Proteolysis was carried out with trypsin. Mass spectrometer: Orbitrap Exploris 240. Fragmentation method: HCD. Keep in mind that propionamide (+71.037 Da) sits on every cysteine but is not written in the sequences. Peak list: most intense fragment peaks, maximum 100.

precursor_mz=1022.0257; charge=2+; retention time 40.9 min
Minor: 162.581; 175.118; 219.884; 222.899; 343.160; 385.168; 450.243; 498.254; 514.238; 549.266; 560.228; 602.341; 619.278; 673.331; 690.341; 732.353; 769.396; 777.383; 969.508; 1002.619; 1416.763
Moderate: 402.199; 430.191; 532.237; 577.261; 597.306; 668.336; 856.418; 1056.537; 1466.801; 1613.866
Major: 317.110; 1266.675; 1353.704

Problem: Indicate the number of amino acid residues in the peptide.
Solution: The peptide is 19 residues long.

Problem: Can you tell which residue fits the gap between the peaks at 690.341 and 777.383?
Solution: Gap: 87.042 | Match: serine (S) | Residue mass: 87.032

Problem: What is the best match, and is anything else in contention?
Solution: SDNIFLSPLSISTAFAMTK, almost certain, 99%

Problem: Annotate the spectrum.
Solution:
y4: 450.24
y5: 597.31
y6: 668.34
y7: 769.40
y8: 856.42
y9: 969.51
y10: 1056.54
y12: 1266.68
y13: 1353.70
y14: 1466.80
y15: 1613.87
b3: 317.11
b4: 430.19
b5: 577.26
b6: 690.34
b7: 777.38
b5-17: 560.23
b6-17: 673.33
a4: 402.20
a5: 549.27
internal DNI: 343.16

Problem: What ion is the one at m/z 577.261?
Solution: The ion b5 gives the peak at m/z 577.261; it corresponds to the first 5 residues (SDNIF), charge 1+.

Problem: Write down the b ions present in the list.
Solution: b3, b4, b5, b6 and b7.